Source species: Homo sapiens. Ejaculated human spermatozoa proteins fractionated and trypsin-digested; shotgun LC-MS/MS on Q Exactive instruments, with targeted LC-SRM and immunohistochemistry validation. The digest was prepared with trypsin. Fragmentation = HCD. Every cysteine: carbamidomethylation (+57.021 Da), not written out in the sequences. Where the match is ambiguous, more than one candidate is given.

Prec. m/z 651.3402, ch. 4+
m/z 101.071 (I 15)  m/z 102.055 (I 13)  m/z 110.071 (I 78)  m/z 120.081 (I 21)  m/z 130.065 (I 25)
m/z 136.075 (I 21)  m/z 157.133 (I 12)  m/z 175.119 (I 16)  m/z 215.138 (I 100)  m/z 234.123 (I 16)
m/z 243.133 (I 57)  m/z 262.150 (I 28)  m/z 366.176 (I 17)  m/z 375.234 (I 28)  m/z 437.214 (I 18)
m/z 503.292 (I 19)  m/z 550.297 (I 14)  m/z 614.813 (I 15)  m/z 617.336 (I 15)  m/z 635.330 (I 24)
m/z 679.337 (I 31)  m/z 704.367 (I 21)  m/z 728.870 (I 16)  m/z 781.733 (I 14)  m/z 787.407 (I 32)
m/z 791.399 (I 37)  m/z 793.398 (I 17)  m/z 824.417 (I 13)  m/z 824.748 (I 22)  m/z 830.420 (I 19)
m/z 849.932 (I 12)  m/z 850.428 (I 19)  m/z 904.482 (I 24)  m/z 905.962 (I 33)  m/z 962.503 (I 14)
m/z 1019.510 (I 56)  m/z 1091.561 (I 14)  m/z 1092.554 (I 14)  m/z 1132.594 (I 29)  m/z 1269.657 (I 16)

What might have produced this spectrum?
IEAIDHIWNLQHLDLSSNQISR - near certain, 99%

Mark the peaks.
101.071 (Imm-Q), 102.055 (Imm-E), 110.071 (Imm-H), 175.119 (y1), 215.138 (a2), 243.133 (b2), 262.150 (y2), 366.176 (int. IDH), 375.234 (y3), 437.214 (int. AIDH), 503.292 (y4), 617.336 (y5), 635.330 (y11²⁺), 679.337 (b6), 704.367 (y6), 787.407 (y20³⁺), 791.399 (y7), 830.420 (y21³⁺), 849.932 (b14²⁺), 850.428 (b14²⁺ 13C), 904.482 (y8), 905.962 (y15²⁺), 962.503 (y16²⁺), 1019.510 (y9), 1092.554 (b9), 1132.594 (y10), 1269.657 (y11)

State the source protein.
Leucine-rich repeat and coiled-coil domain-containing protein 1 (LRRCC1, Q9C099), residues 58 to 79.

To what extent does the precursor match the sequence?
+0.7 ppm, based on a calculated m/z of 651.3398.